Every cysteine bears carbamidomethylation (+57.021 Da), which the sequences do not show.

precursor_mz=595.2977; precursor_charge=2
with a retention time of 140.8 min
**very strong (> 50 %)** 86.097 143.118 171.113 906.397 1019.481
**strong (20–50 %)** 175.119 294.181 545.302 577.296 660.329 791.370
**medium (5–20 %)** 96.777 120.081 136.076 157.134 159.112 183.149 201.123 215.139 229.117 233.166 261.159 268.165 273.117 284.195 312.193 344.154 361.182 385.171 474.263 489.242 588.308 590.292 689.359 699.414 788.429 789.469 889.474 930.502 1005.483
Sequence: AVLDMDALGER (0.99)
Modified residues: none
Theoretical neutral mass: 1188.5809 Da
Matched intensity: 68%
Cleavages seen: 8 of 10
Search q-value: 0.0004
Measured neutral mass: 1188.581 Da
Order not shown by the fragments: A1-V2, G9-E10
Identified fragments: imm. L/I = 86.10 | a2 = 143.12 | b2 = 171.11 | y9 = 1019.48 | y8 = 906.40 | y7 = 791.37 | y6 = 660.33 | y5 = 545.30 | y1 = 175.12 | y3 = 361.18 | internal LD-CO = 201.12 | internal LD = 229.12 | y4 = 474.26 | y3-NH3 = 344.15 | b3 = 284.20

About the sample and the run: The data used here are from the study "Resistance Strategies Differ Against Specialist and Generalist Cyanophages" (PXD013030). Recorded for this sample: organism: Synechococcus; treatment: cyanophage infection. Proteolysis: trypsin. Setup: Q Exactive, HCD.